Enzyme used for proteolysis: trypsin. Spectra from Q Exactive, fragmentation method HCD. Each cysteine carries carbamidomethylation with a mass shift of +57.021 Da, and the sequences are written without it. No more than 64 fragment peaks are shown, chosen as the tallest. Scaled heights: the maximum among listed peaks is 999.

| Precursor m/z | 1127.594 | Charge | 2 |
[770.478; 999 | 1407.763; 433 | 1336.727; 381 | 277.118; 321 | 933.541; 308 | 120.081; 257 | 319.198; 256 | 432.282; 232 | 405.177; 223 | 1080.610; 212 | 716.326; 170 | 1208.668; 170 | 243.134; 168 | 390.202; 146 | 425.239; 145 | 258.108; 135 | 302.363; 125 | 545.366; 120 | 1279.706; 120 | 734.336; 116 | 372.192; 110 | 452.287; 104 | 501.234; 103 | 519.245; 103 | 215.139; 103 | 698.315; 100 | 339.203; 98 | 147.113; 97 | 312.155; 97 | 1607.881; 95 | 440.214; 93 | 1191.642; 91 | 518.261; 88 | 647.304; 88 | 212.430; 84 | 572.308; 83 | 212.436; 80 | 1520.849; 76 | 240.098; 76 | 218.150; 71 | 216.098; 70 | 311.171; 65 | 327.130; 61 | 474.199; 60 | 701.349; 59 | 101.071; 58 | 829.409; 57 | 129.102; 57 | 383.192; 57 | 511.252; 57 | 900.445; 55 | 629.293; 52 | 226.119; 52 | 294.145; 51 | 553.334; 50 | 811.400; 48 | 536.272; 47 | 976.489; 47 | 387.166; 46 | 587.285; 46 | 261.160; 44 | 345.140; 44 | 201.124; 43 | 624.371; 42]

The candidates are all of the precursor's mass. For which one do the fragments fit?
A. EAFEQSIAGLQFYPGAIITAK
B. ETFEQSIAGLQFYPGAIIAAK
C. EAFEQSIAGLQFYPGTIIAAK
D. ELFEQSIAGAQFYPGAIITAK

ELFEQSIAGAQFYPGAIITAK, candidate D.

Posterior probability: 99%
Identified fragments:
mz,ion
101.071,imm. Q
120.081,imm. F
129.102,y_1-H2O
147.113,y_1
201.124,y_2-NH3
215.139,a_2
216.098,int QS
218.150,y_2
226.119,int PGA
240.098,int EQ-H2O
243.134,b_2
258.108,int EQ
261.160,int LF
277.118,int FE
319.198,y_3
327.130,int EQS-H2O
339.203,int PGAI
345.140,int EQS
372.192,b_3-H2O
387.166,int FEQ-H2O
390.202,b_3
405.177,int FEQ
432.282,y_4
452.287,int PGAII
501.234,b_4-H2O
518.261,int LFEQ
519.245,b_4
545.366,y_5
553.334,int PGAIIT
629.293,b_5-H2O
647.304,b_5
716.326,b_6-H2O
734.336,b_6
770.478,y_8
829.409,b_7-H2O
900.445,b_8-H2O
933.541,y_9
1080.610,y_10
1191.642,y_11-NH3
1208.668,y_11
1279.706,y_12
1336.727,y_13
1407.763,y_14
1520.849,y_15
1607.881,y_16